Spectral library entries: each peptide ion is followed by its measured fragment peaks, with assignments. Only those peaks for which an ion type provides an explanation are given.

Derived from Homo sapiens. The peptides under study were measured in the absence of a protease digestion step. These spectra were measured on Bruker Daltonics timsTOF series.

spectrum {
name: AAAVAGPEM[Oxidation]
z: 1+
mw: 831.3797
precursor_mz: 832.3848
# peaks
m/z 284.12 | intensity 1.75 | label internal-GPE; m/z 313.18 | intensity 4.22 | label b4; m/z 325.18 | intensity 1.80 | label internal-VAGP; m/z 328.14 | intensity 2.94 | label y3-CH4SO
m/z 355.16 | intensity 6.52 | label internal-AGPE; m/z 356.16 | intensity 3.22 | label internal-AGPE iso1; m/z 374.14 | intensity 8.75 | label y3-H2O; m/z 384.22 | intensity 3.17 | label b5
m/z 385.17 | intensity 4.03 | label y4-CH4SO; m/z 392.14 | intensity 82.52 | label y3; m/z 413.24 | intensity 2.97 | label a6; m/z 423.23 | intensity 1.74 | label b6-H2O
m/z 431.15 | intensity 5.32 | label y4-H2O; m/z 441.24 | intensity 2.69 | label b6; m/z 449.16 | intensity 100.00 | label y4; m/z 456.21 | intensity 2.28 | label y5-CH4SO
m/z 502.19 | intensity 5.35 | label y5-H2O; m/z 520.20 | intensity 77.93 | label y5; m/z 619.27 | intensity 15.15 | label y6; m/z 667.34 | intensity 8.75 | label b8
m/z 690.31 | intensity 11.42 | label y7; m/z 768.38 | intensity 5.53 | label precursor-CH4SO; m/z 814.38 | intensity 9.64 | label precursor-H2O
}
ID confidence: secure